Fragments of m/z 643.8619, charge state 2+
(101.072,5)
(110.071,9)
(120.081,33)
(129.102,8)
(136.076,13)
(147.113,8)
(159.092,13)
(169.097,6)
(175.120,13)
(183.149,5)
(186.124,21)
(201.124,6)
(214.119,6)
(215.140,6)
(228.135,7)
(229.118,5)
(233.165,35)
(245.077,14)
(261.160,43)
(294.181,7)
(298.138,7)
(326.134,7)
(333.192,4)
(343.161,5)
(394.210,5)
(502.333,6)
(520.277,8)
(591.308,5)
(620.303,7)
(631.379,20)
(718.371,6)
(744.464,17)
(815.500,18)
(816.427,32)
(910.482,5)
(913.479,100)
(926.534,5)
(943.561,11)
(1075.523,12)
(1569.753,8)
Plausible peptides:
1) FLLPPQAPEFK: secure
Calculated monoisotopic mass: 1285.7071 Da
Intensity explained: 56%
Bonds covered: 7 of 10
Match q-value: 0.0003
Source protein: FCP1 homology domain-containing protein (SMACR_04646, A0A8S8ZE86)
Protein positions: 214-224
Precursor neutral mass: 1285.709 Da
Annotated peaks:
  147.113 y1
  294.181 y2
  520.277 y4
  591.308 y5
  816.427 y7
  913.479 y8
  261.160 b2
  129.102 y1-H2O
  233.165 a2
  169.097 internal-AP
  298.138 internal-APE
  394.210 internal-PPQA
  620.303 internal-PPQAPE
  101.072 imm. Q
  120.081 imm. F

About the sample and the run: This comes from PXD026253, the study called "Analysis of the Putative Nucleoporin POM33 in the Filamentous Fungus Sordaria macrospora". organism=Sordaria macrospora. Recorded for this sample: material: mycelium; medium: biomalt maize medium (BMM), liquid; time: 3 days growth; extract: anti-TagRFP-T pulldown, in-gel tryptic digest. Proteolysis: trypsin. Spectrometer: Q Exactive HF. Fragment m/z values are singly charged equivalents where a charge could be assigned, and as recorded otherwise.